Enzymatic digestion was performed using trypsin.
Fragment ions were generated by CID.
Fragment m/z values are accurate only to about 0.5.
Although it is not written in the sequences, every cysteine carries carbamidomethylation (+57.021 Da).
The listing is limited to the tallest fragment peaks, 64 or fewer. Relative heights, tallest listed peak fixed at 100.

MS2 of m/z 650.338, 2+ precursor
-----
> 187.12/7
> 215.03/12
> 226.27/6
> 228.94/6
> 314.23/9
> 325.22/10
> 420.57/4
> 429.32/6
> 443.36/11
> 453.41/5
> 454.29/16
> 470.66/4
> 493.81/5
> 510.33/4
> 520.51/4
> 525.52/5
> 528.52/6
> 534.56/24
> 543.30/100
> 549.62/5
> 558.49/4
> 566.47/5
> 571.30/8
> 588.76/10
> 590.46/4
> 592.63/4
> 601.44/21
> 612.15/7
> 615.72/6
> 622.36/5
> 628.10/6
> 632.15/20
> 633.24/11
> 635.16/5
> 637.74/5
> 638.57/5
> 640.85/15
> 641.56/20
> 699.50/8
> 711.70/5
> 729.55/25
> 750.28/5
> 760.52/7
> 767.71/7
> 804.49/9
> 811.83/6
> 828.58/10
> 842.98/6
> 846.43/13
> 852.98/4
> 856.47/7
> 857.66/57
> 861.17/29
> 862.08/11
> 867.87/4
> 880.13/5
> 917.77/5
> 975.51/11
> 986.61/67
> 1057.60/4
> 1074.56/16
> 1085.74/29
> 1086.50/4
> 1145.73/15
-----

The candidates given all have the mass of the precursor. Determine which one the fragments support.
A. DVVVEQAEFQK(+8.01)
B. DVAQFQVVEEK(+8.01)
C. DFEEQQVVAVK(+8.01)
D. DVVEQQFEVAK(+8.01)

Choice D (DVVEQQFEVAK(+8.01)).

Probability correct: 99%
Annotation:
187.12: a2
215.03: b2
226.27: y2
314.23: b3
325.22: y3
429.32: y7^2+
443.36: b4
454.29: y4
493.81: y8^2+
534.56: y9-H2O^2+
543.30: y9^2+
571.30: b5
601.44: y5
641.56: prec-H2O^2+
699.50: b6
729.55: y6
828.58: b7-H2O
846.43: b7
857.66: y7
975.51: b8
986.61: y8
1057.60: b9-NH3
1074.56: b9
1085.74: y9
1145.73: b10